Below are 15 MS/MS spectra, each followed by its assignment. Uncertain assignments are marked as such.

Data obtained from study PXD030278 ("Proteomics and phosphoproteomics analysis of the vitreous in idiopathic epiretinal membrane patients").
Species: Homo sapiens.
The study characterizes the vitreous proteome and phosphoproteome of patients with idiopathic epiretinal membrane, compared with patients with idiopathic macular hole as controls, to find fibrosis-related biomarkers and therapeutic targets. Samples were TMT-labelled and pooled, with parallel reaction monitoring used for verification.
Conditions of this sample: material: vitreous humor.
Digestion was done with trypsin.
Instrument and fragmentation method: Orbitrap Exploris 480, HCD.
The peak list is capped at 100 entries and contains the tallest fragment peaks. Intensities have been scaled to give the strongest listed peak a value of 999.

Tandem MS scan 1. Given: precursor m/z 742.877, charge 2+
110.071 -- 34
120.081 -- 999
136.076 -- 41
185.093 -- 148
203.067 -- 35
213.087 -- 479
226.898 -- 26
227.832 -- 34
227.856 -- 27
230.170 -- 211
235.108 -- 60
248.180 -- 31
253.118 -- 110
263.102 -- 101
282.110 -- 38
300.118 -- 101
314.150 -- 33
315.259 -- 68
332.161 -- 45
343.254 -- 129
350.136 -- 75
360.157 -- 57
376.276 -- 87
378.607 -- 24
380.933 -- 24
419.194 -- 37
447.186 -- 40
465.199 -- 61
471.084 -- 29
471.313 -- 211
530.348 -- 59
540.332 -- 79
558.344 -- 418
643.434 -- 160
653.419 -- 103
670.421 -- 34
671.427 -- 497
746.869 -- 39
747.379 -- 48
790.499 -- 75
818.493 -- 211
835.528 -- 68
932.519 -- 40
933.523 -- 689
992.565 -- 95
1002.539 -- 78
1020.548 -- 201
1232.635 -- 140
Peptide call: [TMT6plex]-LQSLFDSPDFS
Certainty: very high, 99%
PTMs: a TMT 6/10/11-plex tag on the N-terminus; Elemental formula: C65[13C]4H102N13[15N]O22; Matched intensity: 89%; Protein match: Pigment epithelium-derived factor (SERPINF1, P36955)
Matched peaks:
120.081 F immonium
185.093 int SP
203.067 int DS
213.087 int PD
230.170 intact tag
235.108 y2-H2O
253.118 y2
263.102 int FD
282.110 int DSP-H2O
300.118 int DSP
315.259 a1
343.254 b1
350.136 y3-H2O
360.157 int PDF
447.186 y4-H2O
465.199 y4
471.313 b2
530.348 a3
540.332 b3-H2O
558.344 b3
643.434 a4
653.419 b4-H2O
671.427 b4
790.499 a5
818.493 b5
933.523 b6
992.565 a7
1002.539 b7-H2O
1020.548 b7
1232.635 b9

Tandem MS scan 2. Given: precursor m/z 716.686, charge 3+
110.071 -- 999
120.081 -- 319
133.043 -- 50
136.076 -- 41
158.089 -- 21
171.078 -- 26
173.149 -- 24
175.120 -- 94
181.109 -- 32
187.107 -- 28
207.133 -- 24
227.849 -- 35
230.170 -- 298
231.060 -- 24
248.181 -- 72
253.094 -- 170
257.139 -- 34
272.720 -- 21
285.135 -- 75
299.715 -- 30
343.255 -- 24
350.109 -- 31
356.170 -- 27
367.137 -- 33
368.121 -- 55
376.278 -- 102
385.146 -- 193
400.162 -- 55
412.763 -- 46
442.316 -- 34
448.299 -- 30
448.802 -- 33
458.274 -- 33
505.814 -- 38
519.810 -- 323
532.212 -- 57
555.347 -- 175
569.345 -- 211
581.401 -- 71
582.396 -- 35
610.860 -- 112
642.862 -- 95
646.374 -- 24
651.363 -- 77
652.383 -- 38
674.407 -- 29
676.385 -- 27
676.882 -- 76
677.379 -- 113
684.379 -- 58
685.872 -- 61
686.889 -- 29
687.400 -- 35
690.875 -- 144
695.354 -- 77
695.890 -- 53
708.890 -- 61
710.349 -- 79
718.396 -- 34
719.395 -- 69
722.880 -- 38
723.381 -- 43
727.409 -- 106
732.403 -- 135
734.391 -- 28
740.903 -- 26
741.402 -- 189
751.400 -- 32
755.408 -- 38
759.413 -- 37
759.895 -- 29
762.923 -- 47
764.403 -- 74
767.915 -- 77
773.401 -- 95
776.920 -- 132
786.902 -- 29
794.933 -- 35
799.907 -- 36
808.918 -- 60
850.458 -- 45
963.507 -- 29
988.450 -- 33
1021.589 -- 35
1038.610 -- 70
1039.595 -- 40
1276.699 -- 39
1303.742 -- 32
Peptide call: [TMT6plex]-LVRPEVDVM[Oxidation]C[Carbamidomethyl]TAFHDN
Certainty: very high, 99%
PTMs: a TMT 6/10/11-plex tag on the N-terminus, oxidation on M9 and carbamidomethylation on C10; Elemental formula: C89[13C]4H147N24[15N]O29S2; Matched intensity: 53%; Protein match: Albumin (ALB, P02768)
Matched peaks:
110.071 H immonium
120.081 F immonium
133.043 C(cam) immonium
230.170 intact tag
231.060 y2-NH3
253.094 int HD
257.139 int FH-CO
285.135 int FH
299.715 b3(2+)
343.255 b1
356.170 int AFH
367.137 y3-H2O
368.121 y3-NH3
385.146 y3
400.162 int FHD
412.763 b5(2+)
519.810 b7(2+)
532.212 y4
569.345 b8(2+)
581.401 b3-NH3
642.862 b9(2+)
695.354 p-CH4SO(3+)
722.880 b10(2+)
723.381 b10(2+) 13C
773.401 b11(2+)
799.907 b12-H2O(2+)
808.918 b12(2+)
1021.589 b7-NH3
1038.610 b7

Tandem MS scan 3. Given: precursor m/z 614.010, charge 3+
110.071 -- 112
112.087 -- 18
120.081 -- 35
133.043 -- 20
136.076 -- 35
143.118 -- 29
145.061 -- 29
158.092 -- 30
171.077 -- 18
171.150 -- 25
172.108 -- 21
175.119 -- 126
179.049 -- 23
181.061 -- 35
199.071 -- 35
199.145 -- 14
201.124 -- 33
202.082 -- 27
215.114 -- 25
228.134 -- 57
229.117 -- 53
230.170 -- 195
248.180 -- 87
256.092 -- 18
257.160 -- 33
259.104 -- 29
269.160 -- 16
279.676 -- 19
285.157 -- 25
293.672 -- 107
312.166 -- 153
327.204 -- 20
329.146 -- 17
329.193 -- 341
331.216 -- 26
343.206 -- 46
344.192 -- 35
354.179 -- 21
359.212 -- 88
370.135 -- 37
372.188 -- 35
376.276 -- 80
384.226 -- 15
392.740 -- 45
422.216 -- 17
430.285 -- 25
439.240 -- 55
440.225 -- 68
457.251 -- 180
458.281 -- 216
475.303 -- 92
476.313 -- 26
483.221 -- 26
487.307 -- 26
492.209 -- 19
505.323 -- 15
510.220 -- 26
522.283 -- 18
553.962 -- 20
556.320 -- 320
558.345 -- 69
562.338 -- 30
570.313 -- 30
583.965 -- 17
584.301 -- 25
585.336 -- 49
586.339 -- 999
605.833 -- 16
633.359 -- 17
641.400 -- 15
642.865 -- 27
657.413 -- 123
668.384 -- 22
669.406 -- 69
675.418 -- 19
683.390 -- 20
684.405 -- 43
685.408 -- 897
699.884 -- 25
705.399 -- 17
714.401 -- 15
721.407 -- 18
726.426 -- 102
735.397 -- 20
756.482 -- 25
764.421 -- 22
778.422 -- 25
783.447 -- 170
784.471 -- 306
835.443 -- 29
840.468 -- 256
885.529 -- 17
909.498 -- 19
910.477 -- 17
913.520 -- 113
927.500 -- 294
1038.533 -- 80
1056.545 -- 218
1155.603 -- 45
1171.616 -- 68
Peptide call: [TMT6plex]-Q[Deamidated]VQVLQ[Deamidated]SGGGVVQPGR
Certainty: low, 55%
Other contenders: [TMT6plex]-Q[Deamidated]VQLVQ[Deamidated]SGGGVVQPGR, very low, 15%; anything else, very low, 30%
Matched peaks, assuming the first:
112.087 R-NH3 immonium
145.061 int SG
158.092 y1-NH3
171.150 int VV-CO
175.119 y1
199.145 int VV
202.082 int SGG
215.114 y2-NH3
228.134 int VQ
230.170 intact tag
259.104 int SGGG
312.166 y3-NH3
327.204 int VQV
329.193 y3
331.216 a1
359.212 b1
384.226 int GVVQ
430.285 a2
439.240 y4-H2O
440.225 y4-NH3
457.251 y4
458.281 b2
556.320 y5
558.345 a3
586.339 b3
657.413 a4
668.384 b4-NH3
685.408 b4
1155.603 y12

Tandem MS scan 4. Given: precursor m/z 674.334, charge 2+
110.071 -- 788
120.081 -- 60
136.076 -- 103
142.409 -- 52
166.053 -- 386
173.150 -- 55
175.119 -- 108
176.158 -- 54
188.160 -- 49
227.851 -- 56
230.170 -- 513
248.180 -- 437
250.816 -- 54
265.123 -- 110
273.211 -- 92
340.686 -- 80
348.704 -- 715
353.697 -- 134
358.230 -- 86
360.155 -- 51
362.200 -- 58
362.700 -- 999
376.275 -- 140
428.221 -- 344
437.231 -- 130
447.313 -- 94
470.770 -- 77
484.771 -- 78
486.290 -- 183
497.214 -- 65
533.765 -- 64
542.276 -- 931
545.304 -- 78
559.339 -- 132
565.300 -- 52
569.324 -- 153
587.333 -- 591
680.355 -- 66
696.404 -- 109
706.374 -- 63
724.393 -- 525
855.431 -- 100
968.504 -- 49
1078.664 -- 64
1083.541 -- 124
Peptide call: [TMT6plex]-QQTHMLDVM[Oxidation]
Certainty: very high, 99%
PTMs: a TMT 6/10/11-plex tag on the N-terminus and oxidation on M9; Elemental formula: C53[13C]4H95N14[15N]O18S2; Matched intensity: 69%; Protein match: Clusterin (CLU, P10909)
Matched peaks:
110.071 H immonium
166.053 y1
230.170 intact tag
265.123 y2
353.697 b4-H2O(2+)
358.230 b1
362.700 b4(2+)
428.221 b5(2+)
486.290 b2
497.214 int HMLD
533.765 b7-NH3(2+)
542.276 b7(2+)
559.339 a3
569.324 b3-H2O
587.333 b3
706.374 b4-H2O
724.393 b4
855.431 b5
968.504 b6
1083.541 b7

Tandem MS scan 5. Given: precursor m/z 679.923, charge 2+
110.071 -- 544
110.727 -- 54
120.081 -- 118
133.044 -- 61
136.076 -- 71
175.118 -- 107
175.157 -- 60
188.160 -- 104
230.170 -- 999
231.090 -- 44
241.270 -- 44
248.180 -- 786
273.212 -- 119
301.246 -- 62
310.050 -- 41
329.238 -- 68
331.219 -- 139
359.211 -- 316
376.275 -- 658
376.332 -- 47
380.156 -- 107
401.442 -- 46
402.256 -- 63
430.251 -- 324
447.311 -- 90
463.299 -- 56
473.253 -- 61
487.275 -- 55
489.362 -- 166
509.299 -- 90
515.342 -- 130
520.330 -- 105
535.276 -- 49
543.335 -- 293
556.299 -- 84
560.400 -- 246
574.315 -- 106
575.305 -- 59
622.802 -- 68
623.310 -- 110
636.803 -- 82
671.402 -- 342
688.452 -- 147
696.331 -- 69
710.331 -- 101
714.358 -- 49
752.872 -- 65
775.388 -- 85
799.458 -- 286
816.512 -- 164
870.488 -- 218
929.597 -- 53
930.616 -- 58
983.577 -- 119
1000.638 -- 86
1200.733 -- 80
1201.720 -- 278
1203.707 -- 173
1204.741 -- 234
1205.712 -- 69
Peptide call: [TMT6plex]-EAIQQAIK[TMT6plex]
Certainty: very high, 99%
PTMs: a TMT 6/10/11-plex tag on the N-terminus and a TMT 6/10/11-plex tag on K8; Elemental formula: C55[13C]8H109N13[15N]2O17; Matched intensity: 50%; Protein match: Retinol-binding protein 3 (RBP3, P10745)
Matched peaks:
230.170 intact tag
331.219 a1
359.211 b1
376.275 y1
402.256 a2
430.251 b2
489.362 y2
515.342 a3
543.335 b3
560.400 y3
671.402 b4
688.452 y4
799.458 b5
816.512 y5
870.488 b6
929.597 y6
983.577 b7
1000.638 y7

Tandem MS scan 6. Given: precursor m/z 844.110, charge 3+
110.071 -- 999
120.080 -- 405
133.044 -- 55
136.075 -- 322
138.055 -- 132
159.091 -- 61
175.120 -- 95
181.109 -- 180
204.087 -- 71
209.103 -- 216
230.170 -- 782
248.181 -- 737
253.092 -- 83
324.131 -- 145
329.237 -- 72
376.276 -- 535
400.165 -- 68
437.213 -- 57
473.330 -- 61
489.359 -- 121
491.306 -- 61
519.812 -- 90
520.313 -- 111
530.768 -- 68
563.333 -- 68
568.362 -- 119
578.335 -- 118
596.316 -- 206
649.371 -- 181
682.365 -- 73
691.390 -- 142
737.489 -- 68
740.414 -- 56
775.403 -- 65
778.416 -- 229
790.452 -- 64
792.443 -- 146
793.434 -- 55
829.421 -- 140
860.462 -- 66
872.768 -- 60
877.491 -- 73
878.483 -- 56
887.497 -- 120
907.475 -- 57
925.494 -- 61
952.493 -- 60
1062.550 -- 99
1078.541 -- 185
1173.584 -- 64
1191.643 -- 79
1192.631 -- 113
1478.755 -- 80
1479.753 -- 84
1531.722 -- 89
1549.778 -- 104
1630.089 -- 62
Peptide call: [TMT6plex]-FVSQTN[Deamidated]GNLYIANVEASDK[TMT6plex] picked at isotope +1
Certainty: moderate, 80%
Other contenders: [TMT6plex]-FVSQTN[Deamidated]GNLYIAN[Deamidated]VEASDK[TMT6plex], very low, 5%
Protein match: Contactin-1 (CNTN1, Q12860)
Matched peaks, assuming the first:
120.080 F immonium
136.075 Y immonium
230.170 intact tag
376.276 y1
491.306 y2
563.333 b3
578.335 y3
649.371 y4
691.390 b4
778.416 y5
792.443 b5
860.462 y6-NH3
877.491 y6
907.475 b6
1062.550 y8
1078.541 b8
1191.643 b9

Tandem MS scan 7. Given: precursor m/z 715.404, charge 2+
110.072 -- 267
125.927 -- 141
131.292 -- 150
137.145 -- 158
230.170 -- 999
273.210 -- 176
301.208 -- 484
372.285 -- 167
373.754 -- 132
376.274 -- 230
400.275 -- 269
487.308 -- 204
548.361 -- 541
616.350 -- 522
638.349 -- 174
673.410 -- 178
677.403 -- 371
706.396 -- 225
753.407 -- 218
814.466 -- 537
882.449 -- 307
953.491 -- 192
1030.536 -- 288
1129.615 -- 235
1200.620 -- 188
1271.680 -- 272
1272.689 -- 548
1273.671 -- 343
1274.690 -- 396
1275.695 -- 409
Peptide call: [TMT6plex]-AVSEHEATK[TMT6plex]
Certainty: very high, 99%
PTMs: a TMT 6/10/11-plex tag on the N-terminus and a TMT 6/10/11-plex tag on K9; Elemental formula: C56[13C]8H106N14[15N]2O20; Matched intensity: 67%; Protein match: Serotransferrin (TF, P02787)
Matched peaks:
110.072 H immonium
230.170 intact tag
273.210 a1
301.208 b1
372.285 a2
376.274 y1
400.275 b2
487.308 b3
548.361 y3
616.350 b4
677.403 y4
706.396 p-H2O(2+)
753.407 b5
814.466 y5
882.449 b6
953.491 b7
1030.536 y7
1129.615 y8

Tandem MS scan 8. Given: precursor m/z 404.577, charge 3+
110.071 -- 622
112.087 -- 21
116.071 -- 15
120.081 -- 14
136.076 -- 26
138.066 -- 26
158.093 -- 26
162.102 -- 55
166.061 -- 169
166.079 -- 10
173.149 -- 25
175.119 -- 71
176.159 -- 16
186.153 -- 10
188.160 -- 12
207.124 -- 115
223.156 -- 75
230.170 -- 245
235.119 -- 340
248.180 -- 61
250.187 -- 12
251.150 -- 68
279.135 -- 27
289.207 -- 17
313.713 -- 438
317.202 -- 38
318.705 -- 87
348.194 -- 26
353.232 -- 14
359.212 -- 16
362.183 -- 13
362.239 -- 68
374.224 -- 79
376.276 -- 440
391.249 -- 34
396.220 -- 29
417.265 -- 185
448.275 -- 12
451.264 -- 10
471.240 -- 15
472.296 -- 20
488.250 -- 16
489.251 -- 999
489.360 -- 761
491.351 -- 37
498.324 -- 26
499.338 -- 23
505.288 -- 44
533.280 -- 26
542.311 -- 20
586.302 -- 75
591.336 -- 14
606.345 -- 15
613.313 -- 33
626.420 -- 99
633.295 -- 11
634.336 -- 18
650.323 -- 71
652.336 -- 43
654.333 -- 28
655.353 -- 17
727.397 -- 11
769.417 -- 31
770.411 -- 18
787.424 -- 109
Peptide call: [TMT6plex]-SGDPHLK[TMT6plex]
Certainty: very high, 99%
PTMs: a TMT 6/10/11-plex tag on the N-terminus and a TMT 6/10/11-plex tag on K7; Elemental formula: C48[13C]8H92N12[15N]2O15; Matched intensity: 73%; Protein match: Retinol-binding protein 3 (RBP3, P10745)
Matched peaks:
110.071 H immonium
207.124 int PH-CO
223.156 int HL-CO
230.170 intact tag
235.119 int PH
251.150 int HL
289.207 a1
313.713 y3(2+)
317.202 b1
362.183 b5(2+)
362.239 y4(2+)
374.224 b2
376.276 y1
471.240 b3-H2O
489.251 b3
489.360 y2
586.302 b4
626.420 y3

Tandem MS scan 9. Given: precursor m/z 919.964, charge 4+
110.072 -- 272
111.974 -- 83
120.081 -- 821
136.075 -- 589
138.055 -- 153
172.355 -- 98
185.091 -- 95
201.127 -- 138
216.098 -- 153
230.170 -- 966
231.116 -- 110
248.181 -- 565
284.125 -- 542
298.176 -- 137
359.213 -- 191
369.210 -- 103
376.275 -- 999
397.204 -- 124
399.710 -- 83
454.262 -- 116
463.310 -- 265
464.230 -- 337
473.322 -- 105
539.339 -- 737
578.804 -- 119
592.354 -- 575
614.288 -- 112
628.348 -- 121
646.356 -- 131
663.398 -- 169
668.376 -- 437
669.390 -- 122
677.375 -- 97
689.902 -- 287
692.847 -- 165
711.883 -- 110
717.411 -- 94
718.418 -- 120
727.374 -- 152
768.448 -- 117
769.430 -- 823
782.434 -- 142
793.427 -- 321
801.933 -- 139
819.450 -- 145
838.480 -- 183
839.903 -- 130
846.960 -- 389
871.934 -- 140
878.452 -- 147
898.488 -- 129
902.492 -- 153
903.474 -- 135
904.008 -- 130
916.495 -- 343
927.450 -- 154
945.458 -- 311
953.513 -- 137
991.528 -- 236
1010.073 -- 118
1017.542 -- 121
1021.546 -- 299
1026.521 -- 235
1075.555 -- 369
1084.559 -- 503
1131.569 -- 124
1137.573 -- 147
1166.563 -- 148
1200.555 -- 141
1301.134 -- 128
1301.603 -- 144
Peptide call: [TMT6plex]-ELSSFIQK[TMT6plex]GQ[Deamidated]ELC[Carbamidomethyl]ADYSENTFTEYK[TMT6plex] picked at isotope +1
Certainty: low, 45%
Other contenders: [TMT6plex]-ELSSFIQ[Deamidated]K[TMT6plex]GQELC[Carbamidomethyl]ADYSENTFTEYK[TMT6plex] picked at isotope +1, low, 40%
Protein match: Vitamin D-binding protein (GC, Q3MHN5)
Matched peaks, assuming the first:
120.081 F immonium
136.075 Y immonium
230.170 intact tag
359.213 b1
376.275 y1
539.339 y2
628.348 b4-H2O
646.356 b4
668.376 y3
769.430 y4
793.427 b5
839.903 y12-H2O(2+)
898.488 y5-H2O
916.495 y5
1017.542 y6
1131.569 y7

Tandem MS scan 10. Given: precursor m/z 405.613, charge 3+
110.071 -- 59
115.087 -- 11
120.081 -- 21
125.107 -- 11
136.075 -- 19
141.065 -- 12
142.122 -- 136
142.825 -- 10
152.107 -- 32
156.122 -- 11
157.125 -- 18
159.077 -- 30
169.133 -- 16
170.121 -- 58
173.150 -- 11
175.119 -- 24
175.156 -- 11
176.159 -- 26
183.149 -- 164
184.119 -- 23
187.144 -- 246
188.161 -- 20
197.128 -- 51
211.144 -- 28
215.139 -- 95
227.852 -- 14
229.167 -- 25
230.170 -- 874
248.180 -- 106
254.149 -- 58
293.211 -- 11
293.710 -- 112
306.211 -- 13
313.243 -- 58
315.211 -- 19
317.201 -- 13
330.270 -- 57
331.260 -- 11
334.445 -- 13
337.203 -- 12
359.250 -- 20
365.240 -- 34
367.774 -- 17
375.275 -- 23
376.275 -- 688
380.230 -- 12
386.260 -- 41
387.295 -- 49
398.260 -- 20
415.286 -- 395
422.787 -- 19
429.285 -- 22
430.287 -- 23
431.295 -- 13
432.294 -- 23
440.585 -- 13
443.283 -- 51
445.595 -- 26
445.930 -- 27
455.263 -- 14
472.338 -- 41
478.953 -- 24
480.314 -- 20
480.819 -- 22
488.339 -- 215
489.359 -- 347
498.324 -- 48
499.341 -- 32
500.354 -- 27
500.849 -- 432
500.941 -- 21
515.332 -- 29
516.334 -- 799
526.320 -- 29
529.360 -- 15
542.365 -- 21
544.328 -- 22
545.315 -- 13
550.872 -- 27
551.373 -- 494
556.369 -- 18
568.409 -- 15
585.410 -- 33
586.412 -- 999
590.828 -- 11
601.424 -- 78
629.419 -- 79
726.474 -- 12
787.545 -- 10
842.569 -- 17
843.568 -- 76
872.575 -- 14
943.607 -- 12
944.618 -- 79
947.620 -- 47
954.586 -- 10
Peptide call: ITGK[TMT6plex]PIK[TMT6plex]
Certainty: very high, 99%
PTMs: a TMT 6/10/11-plex tag on K4 and a TMT 6/10/11-plex tag on K7; Elemental formula: C51[13C]8H105N11[15N]2O13; Matched intensity: 75%
Matched peaks:
141.065 int TG-H2O
159.077 int TG
183.149 int PI-CO
187.144 a2
197.128 b2-H2O
211.144 int PI
215.139 b2
230.170 intact tag
254.149 b3-H2O
293.710 y3(2+)
306.211 b4-H2O(2+)
315.211 b4(2+)
359.250 y1-NH3
376.275 y1
415.286 int GK[TMT6plex]
472.338 y4(2+)
489.359 y2
498.324 int TGK[TMT6plex]-H2O
500.849 y5(2+)
516.334 int TGK[TMT6plex]
542.365 y6-H2O(2+)
551.373 y6(2+)
586.412 y3
601.424 a4
629.419 b4
726.474 b5

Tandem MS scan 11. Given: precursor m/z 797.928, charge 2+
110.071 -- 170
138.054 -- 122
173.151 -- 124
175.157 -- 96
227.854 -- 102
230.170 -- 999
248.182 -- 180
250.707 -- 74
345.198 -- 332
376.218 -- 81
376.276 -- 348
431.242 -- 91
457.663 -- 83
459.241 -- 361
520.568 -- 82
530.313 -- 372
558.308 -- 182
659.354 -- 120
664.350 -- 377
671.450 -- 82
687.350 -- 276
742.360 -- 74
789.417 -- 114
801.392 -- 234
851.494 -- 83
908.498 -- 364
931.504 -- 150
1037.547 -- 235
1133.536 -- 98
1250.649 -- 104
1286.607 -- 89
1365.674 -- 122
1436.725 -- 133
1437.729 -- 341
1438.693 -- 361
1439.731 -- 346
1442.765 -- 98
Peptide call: [TMT6plex]-DNVEGGIW[Dioxidation]SK[TMT6plex]
Certainty: high, 85%
Other contenders: anything else, very low, 15%
PTMs: a TMT 6/10/11-plex tag on the N-terminus, dioxidation on W8 and a TMT 6/10/11-plex tag on K10; Elemental formula: C64[13C]8H113N15[15N]2O23; Matched intensity: 60%; Protein match: Target of Nesh-SH3 (ABI3BP, Q7Z7G0)
Matched peaks:
230.170 intact tag
345.198 b1
376.276 y1
431.242 a2
459.241 b2
530.313 a3
558.308 b3
659.354 a4
664.350 y3-NH3
687.350 b4
789.417 p-NH3(2+)
801.392 b6
851.494 y5
908.498 y6
1037.547 y7
1250.649 y9

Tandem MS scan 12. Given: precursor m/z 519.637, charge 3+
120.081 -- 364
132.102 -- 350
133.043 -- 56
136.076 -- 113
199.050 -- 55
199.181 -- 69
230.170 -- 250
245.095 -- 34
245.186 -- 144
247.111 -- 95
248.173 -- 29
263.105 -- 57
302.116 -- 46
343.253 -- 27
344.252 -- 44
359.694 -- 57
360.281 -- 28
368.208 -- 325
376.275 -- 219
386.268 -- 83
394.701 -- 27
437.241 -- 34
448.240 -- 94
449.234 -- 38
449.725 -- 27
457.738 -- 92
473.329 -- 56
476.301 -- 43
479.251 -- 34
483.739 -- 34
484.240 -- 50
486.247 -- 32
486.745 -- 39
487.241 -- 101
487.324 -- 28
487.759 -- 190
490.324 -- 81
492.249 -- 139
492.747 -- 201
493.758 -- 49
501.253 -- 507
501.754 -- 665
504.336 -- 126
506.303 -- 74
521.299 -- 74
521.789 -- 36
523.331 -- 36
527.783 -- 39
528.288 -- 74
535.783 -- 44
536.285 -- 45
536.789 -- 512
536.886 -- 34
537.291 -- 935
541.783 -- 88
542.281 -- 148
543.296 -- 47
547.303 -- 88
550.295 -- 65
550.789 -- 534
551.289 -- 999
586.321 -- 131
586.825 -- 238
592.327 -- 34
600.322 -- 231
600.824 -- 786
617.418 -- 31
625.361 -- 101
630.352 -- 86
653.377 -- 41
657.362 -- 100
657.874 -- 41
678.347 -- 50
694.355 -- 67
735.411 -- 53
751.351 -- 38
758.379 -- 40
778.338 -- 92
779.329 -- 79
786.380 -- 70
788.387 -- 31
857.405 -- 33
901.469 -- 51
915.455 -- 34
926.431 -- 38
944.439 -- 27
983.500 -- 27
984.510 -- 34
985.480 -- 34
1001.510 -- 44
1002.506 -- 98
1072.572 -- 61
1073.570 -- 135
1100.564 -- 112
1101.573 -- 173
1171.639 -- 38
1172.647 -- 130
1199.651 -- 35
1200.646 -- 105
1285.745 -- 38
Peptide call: unidentified

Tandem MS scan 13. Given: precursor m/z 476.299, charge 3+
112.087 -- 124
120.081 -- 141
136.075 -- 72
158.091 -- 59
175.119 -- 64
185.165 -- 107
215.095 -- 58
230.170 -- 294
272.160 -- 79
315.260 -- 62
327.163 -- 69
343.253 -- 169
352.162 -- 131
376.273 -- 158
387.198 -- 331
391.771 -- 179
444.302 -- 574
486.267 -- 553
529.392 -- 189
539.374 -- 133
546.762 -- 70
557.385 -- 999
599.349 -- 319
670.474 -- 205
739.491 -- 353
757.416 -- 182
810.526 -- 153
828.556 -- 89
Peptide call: [TMT6plex]-ITLLSALVET[Dehydrated]R
Certainty: low, 50%
Other contenders: [TMT6plex]-ITLLSALVE[Dehydrated]TR, low, 40%
Protein match: Alpha-1-antichymotrypsin (SERPINA3, P01011)
Matched peaks, assuming the first:
112.087 R-NH3 immonium
158.091 y1-NH3
175.119 y1
230.170 intact tag
272.160 int LSA
315.260 a1
343.253 b1
387.198 y3
444.302 b2
486.267 y4
529.392 a3
539.374 b3-H2O
557.385 b3
599.349 y5
670.474 b4
739.491 b5-H2O
757.416 y7
810.526 b6-H2O

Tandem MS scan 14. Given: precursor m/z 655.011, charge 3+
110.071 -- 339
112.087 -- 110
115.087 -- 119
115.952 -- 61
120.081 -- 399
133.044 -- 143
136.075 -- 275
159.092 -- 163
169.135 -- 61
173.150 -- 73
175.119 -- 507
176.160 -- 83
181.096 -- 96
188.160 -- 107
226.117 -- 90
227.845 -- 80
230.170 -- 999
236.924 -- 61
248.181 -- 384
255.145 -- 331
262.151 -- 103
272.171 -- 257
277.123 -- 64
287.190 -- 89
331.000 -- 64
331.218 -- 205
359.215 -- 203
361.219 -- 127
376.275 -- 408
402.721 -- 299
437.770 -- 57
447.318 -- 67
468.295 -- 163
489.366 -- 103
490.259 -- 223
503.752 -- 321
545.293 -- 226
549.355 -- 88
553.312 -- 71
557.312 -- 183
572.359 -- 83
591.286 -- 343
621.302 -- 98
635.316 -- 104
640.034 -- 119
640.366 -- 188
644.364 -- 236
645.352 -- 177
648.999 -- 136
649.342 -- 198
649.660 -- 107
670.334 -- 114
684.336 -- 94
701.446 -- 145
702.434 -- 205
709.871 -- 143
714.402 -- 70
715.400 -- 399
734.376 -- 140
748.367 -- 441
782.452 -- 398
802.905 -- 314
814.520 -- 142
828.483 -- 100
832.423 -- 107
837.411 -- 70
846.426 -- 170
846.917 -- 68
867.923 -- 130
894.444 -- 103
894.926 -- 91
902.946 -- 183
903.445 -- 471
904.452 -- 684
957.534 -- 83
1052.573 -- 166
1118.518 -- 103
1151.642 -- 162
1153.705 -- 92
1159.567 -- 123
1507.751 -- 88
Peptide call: [TMT6plex]-EWVAIESDSVQPVPR plus a sodium ion in place of a proton (+21.982 Da), site not determined
Certainty: high, 90%
Protein match: Beta-Ala-His dipeptidase (CNDP1, Q96KN2)
Matched peaks:
112.087 R-NH3 immonium
159.092 W immonium
175.119 y1
230.170 intact tag
255.145 y2-NH3
272.171 y2
331.218 a1
359.215 b1
468.295 y4
503.752 y9(2+)
545.293 b2
644.364 b3
648.999 p-H2O(3+)
649.342 p-NH3(3+)
709.871 y13(2+)
715.400 b4
782.452 y7
802.905 y14(2+)
828.483 b5
957.534 b6
1118.518 y10-NH3

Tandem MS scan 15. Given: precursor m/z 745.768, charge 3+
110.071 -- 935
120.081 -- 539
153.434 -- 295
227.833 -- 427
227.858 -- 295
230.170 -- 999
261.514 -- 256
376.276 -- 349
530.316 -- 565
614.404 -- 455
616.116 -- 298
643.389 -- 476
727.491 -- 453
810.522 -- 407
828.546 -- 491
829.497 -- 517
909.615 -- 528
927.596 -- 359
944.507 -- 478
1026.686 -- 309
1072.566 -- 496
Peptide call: [TMT6plex]-VVSVLTVVHQDWLN[Ammonia-loss]GK[TMT6plex]
Certainty: moderate, 75%
Other contenders: anything else, very low, 25%
Matched peaks:
110.071 H immonium
230.170 intact tag
376.276 y1
530.316 y3
614.404 b4
643.389 y4
727.491 b5
810.522 b6-H2O
828.546 b6
909.615 b7-H2O
927.596 b7
944.507 y6
1026.686 b8
1072.566 y7